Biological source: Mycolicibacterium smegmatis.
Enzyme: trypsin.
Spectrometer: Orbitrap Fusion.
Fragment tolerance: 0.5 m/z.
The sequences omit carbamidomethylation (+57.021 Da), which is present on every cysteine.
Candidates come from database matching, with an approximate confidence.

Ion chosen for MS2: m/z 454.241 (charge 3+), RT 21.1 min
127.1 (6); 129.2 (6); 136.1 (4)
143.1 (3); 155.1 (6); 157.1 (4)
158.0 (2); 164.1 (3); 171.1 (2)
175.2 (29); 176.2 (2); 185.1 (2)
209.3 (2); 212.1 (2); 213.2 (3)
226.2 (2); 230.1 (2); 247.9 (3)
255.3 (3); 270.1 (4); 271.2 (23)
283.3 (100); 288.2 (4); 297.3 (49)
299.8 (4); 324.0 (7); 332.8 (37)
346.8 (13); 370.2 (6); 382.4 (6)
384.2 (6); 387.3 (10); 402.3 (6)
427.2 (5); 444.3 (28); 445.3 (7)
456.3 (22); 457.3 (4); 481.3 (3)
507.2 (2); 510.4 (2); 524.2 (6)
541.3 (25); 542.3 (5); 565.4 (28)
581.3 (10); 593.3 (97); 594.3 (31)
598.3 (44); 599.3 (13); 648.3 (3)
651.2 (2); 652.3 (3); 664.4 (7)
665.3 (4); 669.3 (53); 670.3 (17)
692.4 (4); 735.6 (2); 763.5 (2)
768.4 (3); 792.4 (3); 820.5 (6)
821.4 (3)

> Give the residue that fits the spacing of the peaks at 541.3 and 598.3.
The interval measures 57.0 and matches glycine (G), residue mass 57.0.

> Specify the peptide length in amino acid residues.
13 residues in total.

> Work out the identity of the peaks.
175.2 -> y1 | 185.1 -> b2 | 271.2 -> y5 2+ | 297.3 -> b5 2+ | 299.8 -> y6 2+ | 346.8 -> b6 2+ | 370.2 -> y3-NH3 | 382.4 -> b7 2+ | 387.3 -> y3 | 427.2 -> y4-NH3 | 444.3 -> y4 | 445.3 -> y4 M+1 | 456.3 -> b4 | 457.3 -> b4 M+1 | 524.2 -> y5-NH3 | 541.3 -> y5 | 542.3 -> y5 M+1 | 565.4 -> a5 | 581.3 -> y6-NH3 | 593.3 -> b5 | 594.3 -> b5 M+1 | 598.3 -> y6 | 599.3 -> y6 M+1 | 669.3 -> y7 | 670.3 -> y7 M+1 | 692.4 -> b6 | 763.5 -> b7 | 768.4 -> y8 | 820.5 -> b8 | 821.4 -> b8 M+1

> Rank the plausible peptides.
ALRDHVAGPGPDR (0.99)

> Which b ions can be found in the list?
b2, b4, b5, b6, b7 and b8.